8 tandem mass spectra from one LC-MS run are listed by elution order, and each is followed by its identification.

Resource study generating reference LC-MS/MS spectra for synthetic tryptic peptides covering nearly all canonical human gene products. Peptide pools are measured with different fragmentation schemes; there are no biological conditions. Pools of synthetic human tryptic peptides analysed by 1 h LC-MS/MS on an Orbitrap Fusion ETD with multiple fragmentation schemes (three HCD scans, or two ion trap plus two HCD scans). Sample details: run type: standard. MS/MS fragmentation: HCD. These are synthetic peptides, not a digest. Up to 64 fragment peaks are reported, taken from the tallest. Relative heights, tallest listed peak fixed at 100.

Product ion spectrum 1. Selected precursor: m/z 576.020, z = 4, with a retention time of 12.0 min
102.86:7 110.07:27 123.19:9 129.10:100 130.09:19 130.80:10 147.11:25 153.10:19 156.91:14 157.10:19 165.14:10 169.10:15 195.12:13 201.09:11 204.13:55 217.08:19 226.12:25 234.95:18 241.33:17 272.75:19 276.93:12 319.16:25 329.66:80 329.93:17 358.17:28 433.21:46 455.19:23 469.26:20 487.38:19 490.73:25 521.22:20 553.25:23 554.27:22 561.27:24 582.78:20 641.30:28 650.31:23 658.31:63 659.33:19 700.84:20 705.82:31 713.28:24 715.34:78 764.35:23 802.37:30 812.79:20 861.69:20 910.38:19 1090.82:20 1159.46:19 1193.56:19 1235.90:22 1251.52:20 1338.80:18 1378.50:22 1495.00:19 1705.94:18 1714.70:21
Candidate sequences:
1) KPAEEGNDSKGVSEASGPQNDGK | probable
Calculated monoisotopic mass: 2300.0517 Da; Intensity explained: 48%; Observed mass: 2300.051 Da
Fragment assignments: 147.11 y1; 204.13 y2; 319.16 y3; 433.21 y4; 561.27 y5; 658.31 y6; 329.66 y6++; 715.34 y7; 358.17 y7++; 802.37 y8; 650.31 b13++; 129.10 y1-H2O; 130.09 y1-NH3; 910.38 b9-H2O; 641.30 b13-H2O++; 705.82 b14-H2O++; 455.19 internal PQND

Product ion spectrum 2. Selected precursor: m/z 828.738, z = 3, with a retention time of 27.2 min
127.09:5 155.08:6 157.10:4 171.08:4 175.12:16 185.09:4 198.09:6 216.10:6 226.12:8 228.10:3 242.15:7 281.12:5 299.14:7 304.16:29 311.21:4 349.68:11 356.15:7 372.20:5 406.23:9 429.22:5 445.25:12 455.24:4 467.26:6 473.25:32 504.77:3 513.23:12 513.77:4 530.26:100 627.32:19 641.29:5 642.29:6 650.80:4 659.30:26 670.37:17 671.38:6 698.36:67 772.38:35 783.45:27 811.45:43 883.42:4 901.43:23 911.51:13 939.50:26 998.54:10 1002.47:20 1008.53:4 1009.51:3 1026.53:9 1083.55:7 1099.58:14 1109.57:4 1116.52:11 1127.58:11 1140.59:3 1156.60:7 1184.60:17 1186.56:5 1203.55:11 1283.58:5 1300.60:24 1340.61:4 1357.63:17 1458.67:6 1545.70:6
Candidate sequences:
1) RSQTPGALQSTGPSNTELEPEER | secure
Calculated monoisotopic mass: 2483.1888 Da; Intensity explained: 94%; Observed mass: 2483.192 Da
Fragment assignments: 175.12 y1; 304.16 y2; 530.26 y4; 659.30 y5; 772.38 y6; 901.43 y7; 1002.47 y8; 1116.52 y9; 1203.55 y10; 1300.60 y11; 650.80 y11++; 1357.63 y12; 1458.67 y13; 1545.70 y14; 372.20 b3; 473.25 b4; 627.32 b6; 698.36 b7; 349.68 b7++; 811.45 b8; 406.23 b8++; 939.50 b9; 1026.53 b10; 513.77 b10++; 1127.58 b11; 1184.60 b12; 513.23 y4-NH3; 641.29 y5-H2O; 883.42 y7-H2O; 1283.58 y11-NH3; 642.29 y11-NH3++; 455.24 b4-H2O; 1008.53 b10-H2O; 1009.51 b10-NH3; 504.77 b10-H2O++; 1109.57 b11-H2O; 445.25 a4; 670.37 a7; 783.45 a8; 911.51 a9; 998.54 a10; 1099.58 a11; 1156.60 a12; 127.09 internal PG-CO; 155.08 internal PG; 157.10 internal PS-CO; 185.09 internal PS; 198.09 internal SQ-H2O; 216.10 internal SQ; 226.12 internal PGA; 242.15 internal LQ; 281.12 internal PSN-H2O; 299.14 internal PSN; 467.26 internal PGALQ

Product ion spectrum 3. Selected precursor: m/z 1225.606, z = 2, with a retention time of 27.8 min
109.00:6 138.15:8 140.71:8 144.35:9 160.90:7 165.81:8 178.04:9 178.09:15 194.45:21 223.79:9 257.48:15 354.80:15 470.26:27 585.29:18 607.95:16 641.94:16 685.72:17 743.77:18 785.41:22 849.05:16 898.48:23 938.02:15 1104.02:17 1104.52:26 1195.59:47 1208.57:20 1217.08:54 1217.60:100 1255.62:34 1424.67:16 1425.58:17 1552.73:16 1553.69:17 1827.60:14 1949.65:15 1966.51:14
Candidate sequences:
1) PKTEETVLQNDPSVAENGAPEPK | probable
Calculated monoisotopic mass: 2449.1973 Da; Intensity explained: 41%; Observed mass: 2449.197 Da
Fragment assignments: 470.26 y4; 1195.59 y12; 1424.67 y14; 1552.73 y15; 585.29 b5; 785.41 b7; 898.48 b8; 1255.62 b11; 1104.02 b21++; 1104.52 y21-NH3++; 1217.08 precursor-NH3++

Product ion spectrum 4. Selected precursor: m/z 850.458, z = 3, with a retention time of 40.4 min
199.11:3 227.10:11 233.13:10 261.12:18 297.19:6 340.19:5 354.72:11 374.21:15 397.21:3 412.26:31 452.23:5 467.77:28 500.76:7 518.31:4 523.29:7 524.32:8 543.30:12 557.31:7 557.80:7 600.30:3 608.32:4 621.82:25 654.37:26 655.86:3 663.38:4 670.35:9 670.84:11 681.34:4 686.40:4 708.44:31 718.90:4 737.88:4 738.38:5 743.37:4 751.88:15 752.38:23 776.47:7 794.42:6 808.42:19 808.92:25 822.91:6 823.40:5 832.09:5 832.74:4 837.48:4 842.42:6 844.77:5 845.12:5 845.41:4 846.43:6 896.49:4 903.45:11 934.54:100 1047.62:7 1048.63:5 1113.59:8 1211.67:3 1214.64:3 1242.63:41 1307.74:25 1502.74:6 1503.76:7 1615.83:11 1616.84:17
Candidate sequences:
1) LTRFPAC(cam)GPLEPYLPEPAKPPAK | secure
Calculated monoisotopic mass: 2548.3512 Da; Intensity explained: 83%; Observed mass: 2548.352 Da
Fragment assignments: 412.26 y4; 708.44 y7; 354.72 y7++; 837.48 y8; 934.54 y9; 467.77 y9++; 1047.62 y10; 524.32 y10++; 1307.74 y12; 654.37 y12++; 718.90 y13++; 518.31 b4; 686.40 b6; 846.43 b7; 903.45 b8; 452.23 b8++; 500.76 b9++; 1113.59 b10; 1242.63 b11; 621.82 b11++; 670.35 b12++; 1502.74 b13; 751.88 b13++; 1615.83 b14; 808.42 b14++; 297.19 y3-H2O; 743.37 b13-NH3++; 1214.64 a11; 199.11 internal EP-CO; 227.10 internal EP; 233.13 internal PY-CO; 261.12 internal PY; 340.19 internal PLE; 374.21 internal PYL; 397.21 internal GPLE; 523.29 internal PEPAK; 600.30 internal PLEPY; 670.84 b12++ 13C; 752.38 b13++ 13C; 808.92 b14++ 13C; 1616.84 b14 13C

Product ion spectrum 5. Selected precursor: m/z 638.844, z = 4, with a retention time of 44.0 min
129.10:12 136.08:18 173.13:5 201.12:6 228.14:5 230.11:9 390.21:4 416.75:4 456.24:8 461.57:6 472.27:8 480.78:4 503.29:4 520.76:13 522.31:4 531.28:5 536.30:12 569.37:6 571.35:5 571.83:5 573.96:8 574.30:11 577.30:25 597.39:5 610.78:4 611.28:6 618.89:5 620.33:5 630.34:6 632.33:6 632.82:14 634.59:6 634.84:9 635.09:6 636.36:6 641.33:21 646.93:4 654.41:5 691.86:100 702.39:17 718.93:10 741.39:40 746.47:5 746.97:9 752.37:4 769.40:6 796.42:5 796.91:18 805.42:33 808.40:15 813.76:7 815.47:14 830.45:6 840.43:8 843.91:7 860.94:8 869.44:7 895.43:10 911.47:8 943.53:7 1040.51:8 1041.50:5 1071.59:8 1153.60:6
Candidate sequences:
1) ISKLEMLQQVTQLEAAEHLQSR | secure
Calculated monoisotopic mass: 2551.3428 Da; Intensity explained: 72%; Observed mass: 2551.347 Da
Fragment assignments: 390.21 y3; 503.29 y4; 769.40 y6; 840.43 y7; 911.47 y8; 456.24 y8++; 1040.51 y9; 520.76 y9++; 1153.60 y10; 577.30 y10++; 641.33 y11++; 691.86 y12++; 461.57 y12+++; 741.39 y13++; 805.42 y14++; 869.44 y15++; 813.76 y21+++; 201.12 b2; 702.39 b6; 815.47 b7; 943.53 b8; 472.27 b8++; 1071.59 b9; 536.30 b9++; 636.36 b11++; 752.37 y6-NH3; 632.33 y11-H2O++; 632.82 y11-NH3++; 796.42 y14-H2O++; 796.91 y14-NH3++; 860.94 y15-NH3++; 173.13 a2; 634.59 precursor-NH3++++; 228.14 internal QV; 230.11 internal TQ; 634.84 precursor-NH3++++ 13C; 635.09 precursor-NH3++++ 13C2

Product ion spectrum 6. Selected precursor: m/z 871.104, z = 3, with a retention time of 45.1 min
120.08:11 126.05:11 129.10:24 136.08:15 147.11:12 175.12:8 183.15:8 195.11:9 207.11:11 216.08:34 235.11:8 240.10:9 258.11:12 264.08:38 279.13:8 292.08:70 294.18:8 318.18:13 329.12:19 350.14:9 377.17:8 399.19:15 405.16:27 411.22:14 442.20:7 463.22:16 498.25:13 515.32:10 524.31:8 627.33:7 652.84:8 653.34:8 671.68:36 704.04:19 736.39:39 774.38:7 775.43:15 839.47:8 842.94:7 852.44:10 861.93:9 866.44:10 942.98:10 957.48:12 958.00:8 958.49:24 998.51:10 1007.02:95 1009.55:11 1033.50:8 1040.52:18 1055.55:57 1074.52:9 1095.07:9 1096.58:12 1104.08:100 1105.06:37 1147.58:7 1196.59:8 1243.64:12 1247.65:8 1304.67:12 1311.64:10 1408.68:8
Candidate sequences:
1) C(cam)MIPPPPSPLLGAQVEEDRTEFK | probable
Calculated monoisotopic mass: 2610.2822 Da; Intensity explained: 49%; Observed mass: 2610.290 Da
Fragment assignments: 147.11 y1; 294.18 y2; 1408.68 y12; 958.49 y17++; 1007.02 y18++; 1055.55 y19++; 1104.08 y20++; 736.39 y20+++; 292.08 b2; 405.16 b3; 129.10 y1-H2O; 998.51 y18-NH3++; 1095.07 y20-H2O++; 264.08 a2; 377.17 a3; 195.11 internal PP; 120.08 Imm-F

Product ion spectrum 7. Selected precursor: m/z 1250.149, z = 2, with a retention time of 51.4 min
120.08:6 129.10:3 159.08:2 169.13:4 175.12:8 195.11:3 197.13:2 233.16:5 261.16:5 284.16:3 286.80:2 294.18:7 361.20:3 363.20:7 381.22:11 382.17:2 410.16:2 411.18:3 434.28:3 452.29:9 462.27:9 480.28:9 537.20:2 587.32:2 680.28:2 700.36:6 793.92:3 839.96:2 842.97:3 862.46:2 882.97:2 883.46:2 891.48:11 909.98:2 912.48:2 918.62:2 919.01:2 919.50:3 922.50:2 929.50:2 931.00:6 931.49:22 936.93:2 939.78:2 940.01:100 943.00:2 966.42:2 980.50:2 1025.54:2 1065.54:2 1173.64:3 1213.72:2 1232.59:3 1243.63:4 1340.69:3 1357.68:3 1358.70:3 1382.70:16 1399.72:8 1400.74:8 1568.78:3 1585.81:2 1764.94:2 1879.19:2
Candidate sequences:
1) FLASSDPPVSVPEMLGLQNRWR | probable
Calculated monoisotopic mass: 2498.2740 Da; Intensity explained: 66%; Observed mass: 2498.283 Da
Fragment assignments: 175.12 y1; 361.20 y2; 929.50 y7; 1173.64 y9; 1399.72 y11; 700.36 y11++; 1585.81 y13; 891.48 y15++; 940.01 y16++; 261.16 b2; 912.48 y7-NH3; 1382.70 y11-NH3; 1568.78 y13-NH3; 1764.94 y15-NH3; 882.97 y15-NH3++; 931.00 y16-H2O++; 931.49 y16-NH3++; 233.16 a2; 159.08 internal AS; 169.13 internal PV-CO; 195.11 internal PP; 197.13 internal PV; 284.16 internal PVS; 294.18 internal PPV; 480.28 internal PPVSV; 120.08 Imm-F

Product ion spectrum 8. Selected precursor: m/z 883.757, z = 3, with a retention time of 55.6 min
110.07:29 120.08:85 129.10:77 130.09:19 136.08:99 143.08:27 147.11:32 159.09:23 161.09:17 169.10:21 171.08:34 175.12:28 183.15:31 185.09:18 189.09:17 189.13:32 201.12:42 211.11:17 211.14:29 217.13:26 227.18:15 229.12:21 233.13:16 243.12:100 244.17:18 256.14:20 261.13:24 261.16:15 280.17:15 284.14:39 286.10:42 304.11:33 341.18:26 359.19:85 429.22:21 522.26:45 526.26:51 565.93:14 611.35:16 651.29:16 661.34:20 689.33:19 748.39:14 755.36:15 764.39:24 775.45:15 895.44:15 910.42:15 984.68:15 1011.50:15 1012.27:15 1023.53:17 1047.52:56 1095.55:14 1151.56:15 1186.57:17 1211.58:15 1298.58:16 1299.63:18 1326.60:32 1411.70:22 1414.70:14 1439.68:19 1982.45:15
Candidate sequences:
1) STDISDVSRSMFLYPWLEYPDK | probable
Calculated monoisotopic mass: 2648.2469 Da; Intensity explained: 48%; Observed mass: 2648.249 Da
Fragment assignments: 147.11 y1; 359.19 y3; 522.26 y4; 651.29 y5; 764.39 y6; 1047.52 y8; 189.09 b2; 304.11 b3; 1326.60 b12; 1439.68 b13; 129.10 y1-H2O; 130.09 y1-NH3; 341.18 y3-H2O; 171.08 b2-H2O; 286.10 b3-H2O; 161.09 a2; 526.26 internal PWLE; 689.33 internal PWLEY; 120.08 Imm-F; 136.08 Imm-Y; 159.09 Imm-W